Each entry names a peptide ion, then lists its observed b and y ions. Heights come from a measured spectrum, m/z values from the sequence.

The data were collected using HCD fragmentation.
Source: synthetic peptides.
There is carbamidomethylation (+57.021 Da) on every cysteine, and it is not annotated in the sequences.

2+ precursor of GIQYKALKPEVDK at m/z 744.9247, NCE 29
```text
147.1128(18) [y1]
171.1128(22) [b2]
262.1397(30) [y2]
299.1714(95) [b3]
361.2082(23) [y3]
462.2347(22) [b4]
490.2508(4) [y4]
514.3110(8) [y9++]
587.3035(100) [y5]
590.3297(6) [b5]
595.8426(25) [y10++]
614.3585(5) [b11++]
659.8719(40) [y11++]
661.3668(32) [b6]
671.8719(53) [b12++]
715.3985(35) [y6]
716.4139(13) [y12++]
774.4509(44) [b7]
828.4825(27) [y7]
899.5197(78) [y8]
902.5458(21) [b8]
1027.6146(47) [y9]
1128.6411(9) [b10]
1190.6780(35) [y10]
1227.7096(10) [b11]
1318.7366(7) [y11]
1342.7366(6) [b12]
```

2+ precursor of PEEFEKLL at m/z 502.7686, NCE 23
```text
132.1019(13) [y1]
227.1026(15) [b2]
245.1860(11) [y2]
356.1452(5) [b3]
373.2809(2) [y3]
380.6792(2) [b6++]
437.2213(25) [b7++]
502.3235(100) [y4]
632.2562(7) [b5]
649.3920(5) [y5]
760.3512(12) [b6]
778.4345(15) [y6]
873.4352(7) [b7]
907.4771(7) [y7]
```

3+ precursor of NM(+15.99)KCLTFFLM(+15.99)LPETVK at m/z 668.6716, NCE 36
```text
147.1128(16) [y1]
246.1812(6) [y2]
262.0856(12) [b2]
347.2289(21) [y3]
382.6751(3) [b6++]
390.1806(3) [b3]
456.2093(3) [b7++]
476.2715(3) [y4]
529.7435(2) [b8++]
550.2112(6) [b4]
573.3243(100) [y5]
663.2953(2) [b5]
686.4083(33) [y6]
764.3430(6) [b6]
829.3929(3) [b13++]
833.4437(30) [y7]
911.4114(9) [b7]
946.5278(19) [y8]
1058.4797(4) [b8]
1093.5962(8) [y9]
```

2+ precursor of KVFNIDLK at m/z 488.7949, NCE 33
```text
147.1128(62) [y1]
228.1707(8) [b2]
260.1969(100) [y2]
375.2238(27) [y3]
602.3661(27) [b5]
717.3930(40) [b6]
749.4192(92) [y6]
830.4771(5) [b7]
848.4876(43) [y7]
```

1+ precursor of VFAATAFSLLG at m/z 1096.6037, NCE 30
```text
247.1441(32) [b2]
318.1812(92) [b3]
389.2183(50) [b4]
490.2660(50) [b5]
561.3031(100) [b6]
708.3715(35) [b7]
795.4036(15) [b8]
```

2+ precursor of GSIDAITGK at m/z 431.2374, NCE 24
```text
145.0608(11) [b2]
147.1128(2) [y1]
204.1343(6) [y2]
258.1448(2) [b3]
305.1819(15) [y3]
359.2107(29) [y7++]
373.1718(5) [b4]
402.7267(4) [y8++]
418.2660(10) [y4]
444.2089(3) [b5]
489.3031(23) [y5]
604.3301(100) [y6]
717.4141(34) [y7]
```

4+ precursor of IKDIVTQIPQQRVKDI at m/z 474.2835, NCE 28
```text
132.1019(2) [y1]
242.1863(2) [b2]
247.1288(2) [y2]
328.5259(5) [y8+++]
335.7103(2) [b6++]
357.2133(4) [b3]
375.2238(1) [y3]
399.7396(3) [b7++]
442.5894(2) [y11+++]
443.7589(2) [y7++]
456.2816(4) [b8++]
470.2973(7) [b4]
474.2922(8) [y4]
492.2853(100) [y8++]
548.8273(19) [y9++]
569.3657(6) [b5]
588.3440(2) [b15+++]
594.3475(2) [y15+++]
612.8566(5) [y10++]
632.8666(1) [b11++]
663.3804(10) [y11++]
670.4134(2) [b6]
758.4519(3) [y6]
798.4720(11) [b7]
886.5105(2) [y7]
983.5632(10) [y8]
```

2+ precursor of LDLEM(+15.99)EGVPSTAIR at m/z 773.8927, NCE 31
```text
175.1190(5) [y1]
229.1183(9) [b2]
288.2030(2) [y2]
342.2024(6) [b3]
359.2401(2) [y3]
460.2878(2) [y4]
471.2449(4) [b4]
538.7739(2) [y10++]
547.3198(3) [y5]
618.2803(3) [b5]
644.3726(100) [y6]
743.4410(6) [y7]
747.3229(2) [b6]
800.4625(28) [y8]
804.3444(2) [b7]
903.4128(2) [b8]
929.5051(17) [y9]
1076.5405(11) [y10]
1205.5830(3) [y11]
```

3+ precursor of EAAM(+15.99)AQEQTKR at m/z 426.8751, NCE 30
```text
175.1190(36) [y1]
201.0870(5) [b2]
202.6344(2) [y3++]
266.6637(3) [y4++]
303.2139(8) [y2]
331.1850(4) [y5++]
395.2143(18) [y6++]
404.2616(20) [y3]
430.7329(100) [y7++]
504.2506(34) [y8++]
532.3202(16) [y4]
539.7691(20) [y9++]
575.2877(5) [y10++]
661.3628(34) [y5]
789.4213(13) [y6]
860.4584(21) [y7]
```

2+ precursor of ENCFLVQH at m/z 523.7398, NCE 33
```text
156.0768(100) [y1]
244.0928(4) [b2]
284.1353(11) [y2]
322.1818(3) [y5++]
383.2037(21) [y3]
402.1971(3) [y6++]
404.1234(4) [b3]
496.2878(23) [y4]
643.3562(12) [y5]
803.3868(6) [y6]
917.4298(2) [y7]
```

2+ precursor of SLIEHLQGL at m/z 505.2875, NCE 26
```text
132.1019(14) [y1]
189.1234(45) [y2]
201.1234(58) [b2]
314.2074(6) [b3]
317.1819(5) [y3]
405.2294(14) [y7++]
430.2660(3) [y4]
439.7402(3) [b8++]
461.7715(4) [y8++]
567.3250(11) [y5]
580.3090(7) [b5]
693.3930(16) [b6]
696.3675(27) [y6]
809.4516(100) [y7]
821.4516(41) [b7]
878.4730(15) [b8]
922.5356(1) [y8]
```

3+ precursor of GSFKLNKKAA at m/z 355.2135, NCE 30
```text
145.0608(38) [b2]
161.0921(38) [y2]
266.1661(3) [y5++]
289.1870(48) [y3]
322.7081(9) [y6++]
386.7556(100) [y7++]
417.2820(22) [y4]
420.2242(3) [b4]
452.2742(10) [b8++]
460.2898(77) [y8++]
487.7927(9) [b9++]
531.3250(35) [y5]
533.3082(11) [b5]
644.4090(72) [y6]
772.5040(26) [y7]
```